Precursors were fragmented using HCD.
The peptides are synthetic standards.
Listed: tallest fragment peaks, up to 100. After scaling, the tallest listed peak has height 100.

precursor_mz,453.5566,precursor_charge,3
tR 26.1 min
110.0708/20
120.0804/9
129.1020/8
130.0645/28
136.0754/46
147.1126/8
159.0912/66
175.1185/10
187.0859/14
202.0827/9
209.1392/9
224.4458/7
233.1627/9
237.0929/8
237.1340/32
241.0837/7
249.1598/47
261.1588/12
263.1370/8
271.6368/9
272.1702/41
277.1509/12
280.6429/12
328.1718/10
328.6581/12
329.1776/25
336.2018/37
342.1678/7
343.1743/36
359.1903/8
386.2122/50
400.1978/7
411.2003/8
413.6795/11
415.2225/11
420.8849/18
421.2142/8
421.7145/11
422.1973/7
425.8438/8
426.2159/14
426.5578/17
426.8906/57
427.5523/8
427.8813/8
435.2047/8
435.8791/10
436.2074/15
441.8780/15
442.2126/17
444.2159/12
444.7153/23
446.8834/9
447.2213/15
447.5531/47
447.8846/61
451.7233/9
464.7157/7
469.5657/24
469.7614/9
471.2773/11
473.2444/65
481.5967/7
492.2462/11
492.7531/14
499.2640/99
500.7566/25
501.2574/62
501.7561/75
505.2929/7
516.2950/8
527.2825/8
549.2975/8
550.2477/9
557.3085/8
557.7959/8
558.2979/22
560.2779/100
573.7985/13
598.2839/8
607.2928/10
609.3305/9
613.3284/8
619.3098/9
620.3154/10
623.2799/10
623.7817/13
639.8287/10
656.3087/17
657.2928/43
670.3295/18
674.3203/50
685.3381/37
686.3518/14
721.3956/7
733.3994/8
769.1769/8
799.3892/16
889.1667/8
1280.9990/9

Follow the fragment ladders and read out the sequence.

Charge 3+ and m/z 453.5566 put the neutral mass of the precursor at 1357.648 Da.

Beginning at water plus a proton (19.018), read the y ions from the C-terminus:
y1 175.1185: +156.1007 = R
y2 272.1702: +97.0517 = P
y3 386.2122: +114.0420 = N
y4 473.2444: +87.0322 = S
y5 560.2779: +87.0335 = S
y6 674.3203: +114.0424 = N
From the final y ion to the whole peptide (MH+): 684.33 = residues left unassigned

b series, read from the N-terminus, beginning at a proton (1.007):
b2 237.1340: +236.1267 = tentatively H + V, order unknown
b3 336.2018: +99.0678 = V
b4 499.2640: +163.0622 = Y
b5 685.3381: +186.0741 = W
b6 799.3892: +114.0511 = N

Together the steps give [236.1267 Da]VYWNSSNPR, with each open stretch written as its mass.

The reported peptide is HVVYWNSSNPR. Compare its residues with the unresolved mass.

236.1267: HV, 236.127 by calculation
The peptide's calculated mass is 1357.653 Da.

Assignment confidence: almost certain, 99%
Annotated peaks: 110.0708 = Imm-H | 136.0754 = Imm-Y | 159.0912 = Imm-W | 175.1185 = y1 | 202.0827 = internal NS | 209.1392 = a2 | 237.1340 = b2 | 263.1370 = internal VY | 271.6368 = y5-18(2+) | 272.1702 = y2 | 280.6429 = y5(2+) | 328.6581 = y6-18(2+) | 336.2018 = b3 | 343.1743 = b5(2+) | 386.2122 = y3 | 400.1978 = b6(2+) | 435.2047 = b7-17(2+) | 447.5531 = p-18(3+) | 447.8846 = p-17(3+) | 473.2444 = y4 | 499.2640 = b4 | 560.2779 = y5 | 656.3087 = y6-18 | 657.2928 = y6-17 | 674.3203 = y6 | 685.3381 = b5 | 799.3892 = b6